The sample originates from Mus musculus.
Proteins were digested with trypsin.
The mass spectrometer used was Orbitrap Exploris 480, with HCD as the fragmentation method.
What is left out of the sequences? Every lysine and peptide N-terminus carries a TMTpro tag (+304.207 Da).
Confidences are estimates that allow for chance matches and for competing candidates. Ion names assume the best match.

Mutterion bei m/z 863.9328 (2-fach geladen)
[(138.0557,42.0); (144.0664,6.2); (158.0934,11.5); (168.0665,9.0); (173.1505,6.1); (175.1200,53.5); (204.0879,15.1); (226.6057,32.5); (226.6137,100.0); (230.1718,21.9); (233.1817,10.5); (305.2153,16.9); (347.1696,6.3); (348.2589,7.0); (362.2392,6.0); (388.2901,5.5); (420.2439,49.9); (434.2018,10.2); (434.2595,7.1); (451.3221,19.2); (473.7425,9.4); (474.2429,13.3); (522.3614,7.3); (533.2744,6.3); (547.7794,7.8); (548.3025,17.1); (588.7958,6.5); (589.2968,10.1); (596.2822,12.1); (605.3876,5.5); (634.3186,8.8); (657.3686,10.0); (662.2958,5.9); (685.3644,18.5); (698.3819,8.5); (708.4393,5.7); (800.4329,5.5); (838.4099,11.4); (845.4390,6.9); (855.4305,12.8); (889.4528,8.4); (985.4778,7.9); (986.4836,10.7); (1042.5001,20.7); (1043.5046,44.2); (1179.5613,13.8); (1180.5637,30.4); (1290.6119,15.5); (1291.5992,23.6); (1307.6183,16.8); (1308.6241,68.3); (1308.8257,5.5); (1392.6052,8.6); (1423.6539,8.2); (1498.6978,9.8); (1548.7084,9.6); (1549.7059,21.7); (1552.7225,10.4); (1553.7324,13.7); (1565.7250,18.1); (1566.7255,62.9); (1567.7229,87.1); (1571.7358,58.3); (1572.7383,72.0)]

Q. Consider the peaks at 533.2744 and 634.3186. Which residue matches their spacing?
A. The spacing comes out at 101.0442. That corresponds to threonine (T), residue mass 101.0477.

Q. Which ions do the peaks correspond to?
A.
175.1200 y1
347.1696 y3
434.2018 y4
533.2744 y5
634.3186 y6
838.4099 y8
985.4778 y9
1042.5001 y10
1179.5613 y11
1307.6183 y12
420.2439 b1
548.3025 b2
685.3644 b3
889.4528 b5
473.7425 b6²⁺
158.0934 y1-NH3
588.7958 b8-H2O²⁺
657.3686 a3
305.2153 cleaved tag

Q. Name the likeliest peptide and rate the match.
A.
1. DQHGFGFTVSGDR: 0.99

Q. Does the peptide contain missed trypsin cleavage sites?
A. No missed cleavages.

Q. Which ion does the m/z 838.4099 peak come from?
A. The signal at m/z 838.4099 is annotated y8: the last 8 residues (GFTVSGDR), charge 1+.

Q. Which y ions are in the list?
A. y1, y3, y4, y5, y6, y8, y9, y10, y11 and y12.

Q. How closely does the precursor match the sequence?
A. m/z calculated: 863.9270. Resulting error: +6.7 ppm.